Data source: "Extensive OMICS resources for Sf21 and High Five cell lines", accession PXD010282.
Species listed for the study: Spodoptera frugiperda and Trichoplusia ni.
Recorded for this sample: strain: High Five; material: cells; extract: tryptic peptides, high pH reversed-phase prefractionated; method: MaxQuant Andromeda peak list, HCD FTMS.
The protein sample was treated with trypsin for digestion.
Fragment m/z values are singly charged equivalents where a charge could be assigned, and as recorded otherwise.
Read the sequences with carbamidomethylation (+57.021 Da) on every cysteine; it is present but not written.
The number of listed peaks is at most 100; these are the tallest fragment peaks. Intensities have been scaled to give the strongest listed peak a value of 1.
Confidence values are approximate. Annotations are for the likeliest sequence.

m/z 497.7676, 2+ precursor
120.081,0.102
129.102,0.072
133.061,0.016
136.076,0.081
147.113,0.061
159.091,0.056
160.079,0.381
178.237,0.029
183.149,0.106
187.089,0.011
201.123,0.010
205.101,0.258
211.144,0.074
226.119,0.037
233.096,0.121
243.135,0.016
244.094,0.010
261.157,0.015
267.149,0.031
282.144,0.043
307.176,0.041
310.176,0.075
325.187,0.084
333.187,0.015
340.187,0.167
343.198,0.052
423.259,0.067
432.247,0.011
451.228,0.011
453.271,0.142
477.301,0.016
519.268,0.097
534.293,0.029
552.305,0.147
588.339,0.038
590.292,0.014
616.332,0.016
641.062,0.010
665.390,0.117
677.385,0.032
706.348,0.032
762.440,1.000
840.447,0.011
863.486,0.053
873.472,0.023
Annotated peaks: 147.113 (y1) | 310.176 (y2) | 423.259 (y3) | 552.305 (y4) | 665.390 (y5) | 762.440 (y6) | 863.486 (y7) | 432.247 (y7^2) | 233.096 (b2) | 129.102 (y1-18) | 534.293 (y4-18) | 205.101 (a2) | 183.149 (PI-28 internal) | 211.144 (PI internal) | 243.135 (IE internal) | 340.187 (PIE internal) | 453.271 (PIEL internal) | 616.332 (PIELY internal) | 136.076 (immonium Y)
Candidates, best first:
1) MTPIELYK - 99%
Modified residues: none | Monoisotopic mass: 993.5205 Da | Precursor error: +0.1 ppm | Share of listed intensity explained: 68% | Backbone bonds with an ion: 7 of 7 | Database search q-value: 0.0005 | Protein: Ecdysteroid-phosphate phosphatase (LOC113498900, A0A7E5W3N1) | Protein's organism: Trichoplusia ni | Cleavage: one end was not made by the enzyme